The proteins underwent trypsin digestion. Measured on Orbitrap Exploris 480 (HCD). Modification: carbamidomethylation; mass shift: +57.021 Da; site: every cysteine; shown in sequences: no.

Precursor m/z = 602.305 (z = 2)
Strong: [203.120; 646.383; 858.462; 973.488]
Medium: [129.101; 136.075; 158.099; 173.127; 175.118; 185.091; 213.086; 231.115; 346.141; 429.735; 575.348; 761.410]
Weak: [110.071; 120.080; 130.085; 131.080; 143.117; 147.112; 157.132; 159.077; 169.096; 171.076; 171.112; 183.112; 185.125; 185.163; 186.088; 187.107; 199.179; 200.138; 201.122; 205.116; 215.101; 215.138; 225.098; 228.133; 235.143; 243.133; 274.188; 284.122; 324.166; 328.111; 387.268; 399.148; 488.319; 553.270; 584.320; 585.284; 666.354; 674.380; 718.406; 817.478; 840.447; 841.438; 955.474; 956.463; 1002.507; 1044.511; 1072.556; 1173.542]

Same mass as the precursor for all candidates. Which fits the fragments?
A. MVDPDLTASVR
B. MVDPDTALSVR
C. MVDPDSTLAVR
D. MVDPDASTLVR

The answer is D, MVDPDASTLVR. Per candidate, the matched b and y ions number 10 for A, 10 for B, 10 for C and 13 for D.

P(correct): 0.99
Peak assignments: 175.12 y_1 | 274.19 y_2 | 387.27 y_3 | 488.32 y_4 | 575.35 y_5 | 646.38 y_6 | 761.41 y_7 | 858.46 y_8 | 429.74 y_8(2+) | 973.49 y_9 | 1072.56 y_10 | 231.12 b_2 | 346.14 b_3 | 840.45 y_8-H2O | 841.44 y_8-NH3 | 955.47 y_9-H2O | 956.46 y_9-NH3 | 203.12 a_2 | 185.09 internal-DP-CO | 187.11 internal-VD-CO | 213.09 internal-DP | 215.10 internal-VD | 215.14 internal-TL | 284.12 internal-PDA | 328.11 internal-DPD | 399.15 internal-DPDA | 585.28 internal-PDASTL